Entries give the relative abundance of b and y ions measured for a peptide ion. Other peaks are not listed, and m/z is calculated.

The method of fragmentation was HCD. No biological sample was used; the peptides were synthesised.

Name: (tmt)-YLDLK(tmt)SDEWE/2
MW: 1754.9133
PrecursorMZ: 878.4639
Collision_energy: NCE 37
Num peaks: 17
148.060 20 y1
334.140 10 y2
393.234 370 b1
506.318 180 b2
546.347 120 b5²⁺
589.863 60 b6²⁺
621.345 899 b3
647.376 999 b7²⁺
711.898 400 b8²⁺
734.429 170 b4
804.937 130 b9²⁺
1022.499 140 y6
1135.583 460 y7
1250.610 130 y8
1293.745 40 b7
1363.694 140 y9
1422.788 40 b8

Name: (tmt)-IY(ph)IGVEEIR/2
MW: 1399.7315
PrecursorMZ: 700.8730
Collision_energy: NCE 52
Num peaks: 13
175.119 999 y1
288.203 669 y2
343.254 589 b1
417.246 110 y3
546.288 30 y4
586.284 420 b2
645.357 20 y5
699.368 120 b3
702.378 40 y6
756.389 280 b4
815.462 30 y7
855.458 50 b5
984.500 10 b6

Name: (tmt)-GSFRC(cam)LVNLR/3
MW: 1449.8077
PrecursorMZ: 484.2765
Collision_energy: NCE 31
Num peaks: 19
175.119 519 y1
287.192 40 b1
288.203 70 y2
339.200 360 b4²⁺
374.224 130 b2
387.718 30 y6²⁺
402.246 230 y3
419.216 110 b5²⁺
475.758 210 b6²⁺
501.314 440 y4
521.292 180 b3
525.292 260 b7²⁺
539.303 50 y8²⁺
582.313 999 b8²⁺
582.819 629 y9²⁺
614.398 290 y5
638.855 340 b9²⁺
774.429 390 y6
1163.619 50 b8